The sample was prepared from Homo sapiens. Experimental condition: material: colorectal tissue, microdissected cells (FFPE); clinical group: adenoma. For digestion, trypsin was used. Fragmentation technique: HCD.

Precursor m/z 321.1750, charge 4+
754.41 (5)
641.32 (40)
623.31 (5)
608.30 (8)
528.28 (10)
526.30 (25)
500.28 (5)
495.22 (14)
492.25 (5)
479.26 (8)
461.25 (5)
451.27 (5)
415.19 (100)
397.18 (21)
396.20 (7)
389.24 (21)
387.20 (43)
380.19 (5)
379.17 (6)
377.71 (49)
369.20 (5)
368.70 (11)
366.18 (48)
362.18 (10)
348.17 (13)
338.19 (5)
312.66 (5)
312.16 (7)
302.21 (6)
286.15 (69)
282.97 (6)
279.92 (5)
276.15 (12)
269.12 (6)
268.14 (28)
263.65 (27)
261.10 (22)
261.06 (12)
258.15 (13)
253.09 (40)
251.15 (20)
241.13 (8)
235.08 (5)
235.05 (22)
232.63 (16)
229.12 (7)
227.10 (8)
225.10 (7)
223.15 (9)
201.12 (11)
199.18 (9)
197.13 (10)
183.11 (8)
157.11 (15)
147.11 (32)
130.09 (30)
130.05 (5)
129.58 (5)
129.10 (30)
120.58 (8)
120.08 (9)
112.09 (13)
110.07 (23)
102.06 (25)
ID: REELLDHLEK
Posterior probability: 0.99
PTMs: none
Molecular formula: C55H92N16O19
Calculated mass: 1280.6725 Da
Mass error: -1.2 ppm
Matched intensity: 78%
Bond coverage: 8 of 9
Protein match: Tropomodulin-1 (TMOD1, P28289)
Annotation: 102.06 is imm. E, 110.07 is imm. H, 112.09 is imm. R-NH3, 129.10 is y1-H2O, 130.09 is y1-NH3, 147.11 is y1, 201.12 is int LD-CO, 223.15 is int HL-CO, 225.10 is int DH-CO, 229.12 is int LD, 251.15 is int HL, 253.09 is int DH, 258.15 is a2, 263.65 is y4++, 268.14 is b2-H2O, 269.12 is b2-NH3, 276.15 is y2, 286.15 is b2, 312.16 is y5-H2O++, 312.66 is y5-NH3++, 362.18 is int HLE-H2O, 366.18 is int LDH, 368.70 is y6-H2O++, 369.20 is y6-NH3++, 377.71 is y6++, 380.19 is int HLE, 387.20 is a3, 389.24 is y3, 397.18 is b3-H2O, 415.19 is b3, 479.26 is int LLDH, 495.22 is int DHLE, 500.28 is a4, 526.30 is y4, 528.28 is b4, 623.31 is y5-H2O, 641.32 is y5, 754.41 is y6